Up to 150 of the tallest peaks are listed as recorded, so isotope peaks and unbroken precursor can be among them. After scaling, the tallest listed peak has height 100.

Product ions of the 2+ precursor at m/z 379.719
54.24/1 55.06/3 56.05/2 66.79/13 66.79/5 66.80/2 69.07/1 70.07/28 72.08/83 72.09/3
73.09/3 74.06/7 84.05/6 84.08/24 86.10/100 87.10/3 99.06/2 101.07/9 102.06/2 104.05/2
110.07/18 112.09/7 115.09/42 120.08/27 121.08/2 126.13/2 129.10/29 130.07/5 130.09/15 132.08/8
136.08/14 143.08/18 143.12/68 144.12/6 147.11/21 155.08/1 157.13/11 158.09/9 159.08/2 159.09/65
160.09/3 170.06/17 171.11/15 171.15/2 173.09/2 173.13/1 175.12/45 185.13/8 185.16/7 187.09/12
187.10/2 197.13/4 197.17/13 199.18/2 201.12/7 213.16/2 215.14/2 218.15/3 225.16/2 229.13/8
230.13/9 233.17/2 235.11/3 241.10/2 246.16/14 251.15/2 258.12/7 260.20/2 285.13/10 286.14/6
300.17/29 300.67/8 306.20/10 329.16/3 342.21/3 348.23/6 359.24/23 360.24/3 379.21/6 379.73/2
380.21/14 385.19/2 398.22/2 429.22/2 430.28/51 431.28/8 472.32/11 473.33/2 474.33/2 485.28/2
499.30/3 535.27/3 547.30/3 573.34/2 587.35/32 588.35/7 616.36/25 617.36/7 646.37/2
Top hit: AAWALAR [60%]; or none of these [40%]
Assignments: 175.12 y1, 246.16 y2, 359.24 y3, 430.28 y4, 616.36 y5, 143.08 b2, 329.16 b3, 158.09 y1-NH3, 229.13 y2-NH3, 342.21 y3-NH3, 300.17 y5-NH3++, 115.09 a2, 157.13 int. AL-CO, 185.13 int. AL, 230.13 int. AW-CO, 258.12 int. AW, 86.10 Imm-L/I, 112.09 Imm-R-NH3, 159.09 Imm-W, 87.10 Imm-L/I M+1, 160.09 Imm-W M+1, 300.67 y5-NH3++ M+1, 360.24 y3 M+1, 431.28 y4 M+1, 617.36 y5 M+1

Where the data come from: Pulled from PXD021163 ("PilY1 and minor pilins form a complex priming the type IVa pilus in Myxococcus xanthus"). Sample organism: Myxococcus xanthus DK 1622. Experimental condition: strain: DK1622 derivative. Protein digestion was performed with trypsin. Note that the instrument was Q Exactive.